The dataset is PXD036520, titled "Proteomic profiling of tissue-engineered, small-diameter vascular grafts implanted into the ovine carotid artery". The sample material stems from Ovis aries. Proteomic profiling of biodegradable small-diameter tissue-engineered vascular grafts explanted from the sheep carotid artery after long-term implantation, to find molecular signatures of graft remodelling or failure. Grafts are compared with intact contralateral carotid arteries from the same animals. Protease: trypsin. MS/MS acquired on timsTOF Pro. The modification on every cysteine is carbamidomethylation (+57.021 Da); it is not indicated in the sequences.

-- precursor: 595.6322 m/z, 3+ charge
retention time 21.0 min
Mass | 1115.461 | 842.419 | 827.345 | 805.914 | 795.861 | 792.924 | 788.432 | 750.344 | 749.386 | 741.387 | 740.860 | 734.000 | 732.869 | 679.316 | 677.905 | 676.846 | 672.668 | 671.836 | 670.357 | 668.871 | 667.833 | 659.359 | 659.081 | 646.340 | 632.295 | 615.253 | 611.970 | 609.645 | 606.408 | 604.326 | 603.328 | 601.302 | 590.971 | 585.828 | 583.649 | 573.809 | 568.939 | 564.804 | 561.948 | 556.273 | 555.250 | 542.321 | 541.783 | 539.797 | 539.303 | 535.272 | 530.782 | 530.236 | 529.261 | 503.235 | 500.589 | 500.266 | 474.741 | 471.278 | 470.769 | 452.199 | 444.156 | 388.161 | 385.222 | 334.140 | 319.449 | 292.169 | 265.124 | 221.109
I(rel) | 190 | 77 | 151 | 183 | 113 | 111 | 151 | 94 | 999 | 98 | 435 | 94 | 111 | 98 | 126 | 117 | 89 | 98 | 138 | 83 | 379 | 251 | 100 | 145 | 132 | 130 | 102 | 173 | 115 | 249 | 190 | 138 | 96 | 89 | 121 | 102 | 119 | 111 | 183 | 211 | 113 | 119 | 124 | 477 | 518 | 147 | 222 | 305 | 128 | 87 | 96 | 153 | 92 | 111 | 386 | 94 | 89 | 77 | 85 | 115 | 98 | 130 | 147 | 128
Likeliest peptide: TWYEQHGPDLNLRR (90%)
Modifications: none
Formula: C79H117N25O23
Calculated monoisotopic mass: 1783.8754 Da
Precursor mass error: -0.4 ppm
Intensity explained: 30%
Backbone bonds with an ion: 5 of 13
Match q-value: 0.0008
Residues the ladder does not order: Y3-E4, G7-R14
Ion assignments:
y12²⁺: 749.386
y9²⁺: 539.303
y12-NH3²⁺: 740.860
y8²⁺: 470.769
y9-NH3²⁺: 530.782
y10²⁺: 603.328
y13³⁺: 561.948
b6-H2O: 827.345
y6-NH3²⁺: 385.222
y13²⁺: 842.419